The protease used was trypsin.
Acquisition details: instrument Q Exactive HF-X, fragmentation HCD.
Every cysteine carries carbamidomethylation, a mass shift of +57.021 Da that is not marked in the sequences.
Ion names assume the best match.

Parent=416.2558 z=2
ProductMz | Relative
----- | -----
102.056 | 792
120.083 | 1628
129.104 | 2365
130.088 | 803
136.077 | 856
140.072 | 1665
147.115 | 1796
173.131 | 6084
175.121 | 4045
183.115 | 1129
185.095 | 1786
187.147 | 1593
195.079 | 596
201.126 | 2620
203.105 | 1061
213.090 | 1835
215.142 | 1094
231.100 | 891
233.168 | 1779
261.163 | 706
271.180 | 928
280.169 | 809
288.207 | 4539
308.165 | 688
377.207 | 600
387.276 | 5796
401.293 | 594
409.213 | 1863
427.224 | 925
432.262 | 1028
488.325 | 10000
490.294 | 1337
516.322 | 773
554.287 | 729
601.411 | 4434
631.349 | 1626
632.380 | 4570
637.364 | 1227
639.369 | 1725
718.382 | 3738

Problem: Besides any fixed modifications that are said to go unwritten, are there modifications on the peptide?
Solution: No.

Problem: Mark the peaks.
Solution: a(1) at 102.056 | int TV-CO at 173.131 | y(1) at 175.121 | int TV-H2O at 183.115 | int TL-CO at 187.147 | int TV at 201.126 | a(2) at 203.105 | b(2)-H2O at 213.090 | int TL at 215.142 | b(2) at 231.100 | y(2)-NH3 at 271.180 | y(2) at 288.207 | y(3) at 387.276 | b(4)-H2O at 427.224 | y(4) at 488.325 | y(5) at 601.411

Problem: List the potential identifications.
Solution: ETLTVIR
Confidence: confident, 99%

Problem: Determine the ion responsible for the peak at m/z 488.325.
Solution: The peak at m/z 488.325 belongs to y(4), i.e. the last 4 residues (TVIR), charge 1+.

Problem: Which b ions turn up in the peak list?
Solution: b2.